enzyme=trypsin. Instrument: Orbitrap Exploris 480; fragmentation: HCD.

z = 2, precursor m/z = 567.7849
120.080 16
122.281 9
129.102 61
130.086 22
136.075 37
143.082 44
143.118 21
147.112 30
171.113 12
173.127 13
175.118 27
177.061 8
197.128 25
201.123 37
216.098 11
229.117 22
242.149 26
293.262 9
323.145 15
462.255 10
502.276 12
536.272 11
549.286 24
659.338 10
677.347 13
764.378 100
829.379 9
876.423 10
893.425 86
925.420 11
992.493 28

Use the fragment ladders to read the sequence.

With a charge of 2+, the precursor at m/z 567.7849 amounts to 1133.555 Da as a neutral molecule.

y series read C-terminus first; origin at water plus a proton (19.018):
y1 147.112: +128.094 = K
y? 462.255: +315.143 = an open gap
y? 549.286: +87.031 = S
y? 677.347: +128.061 = Q
y? 764.378: +87.031 = S
y? 893.425: +129.047 = E
y? 992.493: +99.068 = V
Step from the final y ion to the whole peptide (MH+): 142.07 = a gap consistent with A + A

b ladder, read from the N-terminal end, beginning with a proton (1.007):
b2 143.082: +142.075 = a gap consistent with A + A
b3 242.149: +99.067 = V

Combined: <142.075>VESQS<315.143>K. These steps give only the mass of each gap.

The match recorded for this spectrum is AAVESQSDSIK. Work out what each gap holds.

- AA: calculated 142.074, observed 142.075
- DSI: calculated 315.143, observed 315.143
Peptide mass: 1133.556 Da (calculated).

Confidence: 99%
Assigned peaks:
147.112	y1
462.255	y4
549.286	y5
677.347	y6
764.378	y7
893.425	y8
992.493	y9
143.082	b2
242.149	b3
129.102	y1-H2O
130.086	y1-NH3
659.338	y6-H2O
143.118	int. AV-CO
171.113	int. AV
173.127	int. SI-CO
201.123	int. SI
216.098	int. SQ
229.117	int. VE